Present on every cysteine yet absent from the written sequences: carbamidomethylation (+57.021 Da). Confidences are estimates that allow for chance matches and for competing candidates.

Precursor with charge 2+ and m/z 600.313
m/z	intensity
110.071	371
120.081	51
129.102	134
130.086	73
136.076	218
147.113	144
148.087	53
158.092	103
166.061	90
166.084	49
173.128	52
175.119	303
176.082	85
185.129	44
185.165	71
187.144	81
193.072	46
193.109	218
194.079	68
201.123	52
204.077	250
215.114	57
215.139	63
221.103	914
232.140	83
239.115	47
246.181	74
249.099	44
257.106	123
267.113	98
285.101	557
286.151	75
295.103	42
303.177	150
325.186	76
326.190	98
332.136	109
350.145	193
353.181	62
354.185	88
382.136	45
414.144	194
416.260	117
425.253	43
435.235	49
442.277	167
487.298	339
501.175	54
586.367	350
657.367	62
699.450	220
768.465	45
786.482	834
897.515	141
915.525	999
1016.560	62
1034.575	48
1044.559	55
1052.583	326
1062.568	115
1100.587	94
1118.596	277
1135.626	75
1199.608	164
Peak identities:
175.119 → y1
232.140 → y2
303.177 → y3
416.260 → y4
487.298 → y5
586.367 → y6
699.450 → y7
786.482 → y8
915.525 → y9
1052.583 → y10
285.101 → b2
414.144 → b3
501.175 → b4
158.092 → y1-NH3
215.114 → y2-NH3
286.151 → y3-NH3
768.465 → y8-H2O
897.515 → y9-H2O
1034.575 → y10-H2O
221.103 → b2-CH4SO
350.145 → b3-CH4SO
257.106 → a2
173.128 → internal SL-CO
185.129 → internal AL
201.123 → internal SL
110.071 → H immonium
Likeliest peptide: M[Oxidation]HESLVALAGR (0.99)
Calculated monoisotopic mass: 1198.6128 Da
Share of listed intensity explained: 65%
Backbone bonds with an ion: 10 of 10
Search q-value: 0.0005
Neutral mass: 1198.611 Da
Order not shown by the fragments: none

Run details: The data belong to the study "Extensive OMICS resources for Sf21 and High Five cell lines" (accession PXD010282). Species in the dataset: Spodoptera frugiperda and Trichoplusia ni. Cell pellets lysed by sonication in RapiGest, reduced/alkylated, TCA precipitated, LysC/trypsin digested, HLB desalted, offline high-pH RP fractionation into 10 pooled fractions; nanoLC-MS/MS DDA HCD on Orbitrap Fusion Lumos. Enzyme: trypsin. Fragment peaks have been charge-reduced to 1+ wherever their charge could be determined.